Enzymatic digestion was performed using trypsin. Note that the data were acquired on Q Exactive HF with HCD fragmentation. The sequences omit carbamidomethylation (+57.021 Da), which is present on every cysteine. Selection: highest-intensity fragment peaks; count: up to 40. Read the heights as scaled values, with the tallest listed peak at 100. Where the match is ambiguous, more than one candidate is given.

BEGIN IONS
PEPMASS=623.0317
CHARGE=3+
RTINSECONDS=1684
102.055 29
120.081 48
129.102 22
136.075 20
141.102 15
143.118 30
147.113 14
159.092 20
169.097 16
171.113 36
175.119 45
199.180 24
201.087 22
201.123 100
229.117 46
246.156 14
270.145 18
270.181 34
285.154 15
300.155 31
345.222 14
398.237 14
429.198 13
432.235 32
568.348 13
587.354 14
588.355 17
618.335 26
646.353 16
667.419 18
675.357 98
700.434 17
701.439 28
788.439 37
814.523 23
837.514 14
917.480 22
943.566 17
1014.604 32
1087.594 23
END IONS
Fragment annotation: [(102.06, "immonium E"), (143.12, "a2"), (159.09, "immonium W"), (171.11, "b2"), (175.12, "y1"), (246.16, "y2"), (270.18, "b3"), (285.15, "GAGV internal"), (300.16, "GLE internal"), (432.24, "y3"), (568.35, "b7"), (618.34, "y5"), (667.42, "b8"), (675.36, "y6"), (788.44, "y7"), (837.51, "b10"), (917.48, "y8"), (1087.59, "y10")]
Call: LGVIGAGVIGLELGSVWAR 0.99
Calculated mass: 1866.0727 Da
Error: +0.3 ppm
Share of listed intensity explained: 49%
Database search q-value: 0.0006
Residues the ladder does not order: L1-G2, I4-G7, S15-V16